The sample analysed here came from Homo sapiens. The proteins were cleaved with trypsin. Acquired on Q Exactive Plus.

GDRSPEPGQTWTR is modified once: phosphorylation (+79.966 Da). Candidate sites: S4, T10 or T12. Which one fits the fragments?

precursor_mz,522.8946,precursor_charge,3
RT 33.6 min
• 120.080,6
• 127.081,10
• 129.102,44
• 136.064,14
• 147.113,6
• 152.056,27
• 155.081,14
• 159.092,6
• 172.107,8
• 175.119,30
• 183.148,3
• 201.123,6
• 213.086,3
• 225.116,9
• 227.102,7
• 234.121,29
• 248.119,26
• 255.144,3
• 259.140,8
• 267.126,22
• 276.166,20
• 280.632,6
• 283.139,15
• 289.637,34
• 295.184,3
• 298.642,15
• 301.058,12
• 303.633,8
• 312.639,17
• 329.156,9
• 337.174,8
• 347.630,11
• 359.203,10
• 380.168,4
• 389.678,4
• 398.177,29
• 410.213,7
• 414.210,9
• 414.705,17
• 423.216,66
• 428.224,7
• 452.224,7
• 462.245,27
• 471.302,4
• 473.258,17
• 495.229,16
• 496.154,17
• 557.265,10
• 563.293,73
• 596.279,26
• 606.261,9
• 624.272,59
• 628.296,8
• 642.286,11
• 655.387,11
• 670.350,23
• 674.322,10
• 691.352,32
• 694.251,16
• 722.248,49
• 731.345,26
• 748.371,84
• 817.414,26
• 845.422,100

For y4 at 563.293, y6 at 748.371 and y7 at 845.422, S4 gives a match and placement on T10 gives none. Agreement with y4 at 563.293, y6 at 748.371 and y7 at 845.422 is found for S4 but not for T12. The site is S4, that is, GDRS(ph)PEPGQTWTR.

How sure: 99%
Peak assignments:
  155.081 int PG
  159.092 immonium W
  175.119 y1
  227.102 int PE
  248.119 b5-H3PO4++
  259.140 y2-NH3
  276.166 y2
  283.139 int PGQ
  312.639 b6-H3PO4++
  329.156 b3
  337.174 y5-H2O++
  389.678 b8-H3PO4++
  398.177 b4-H3PO4
  414.210 y7-H2O++
  414.705 y7-NH3++
  423.216 y7++
  462.245 y3
  495.229 b5-H3PO4
  496.154 b4
  563.293 y4
  624.272 b6-H3PO4
  674.322 y5-NH3
  691.352 y5
  694.251 a6
  722.248 b6
  731.345 y6-NH3
  748.371 y6
  845.422 y7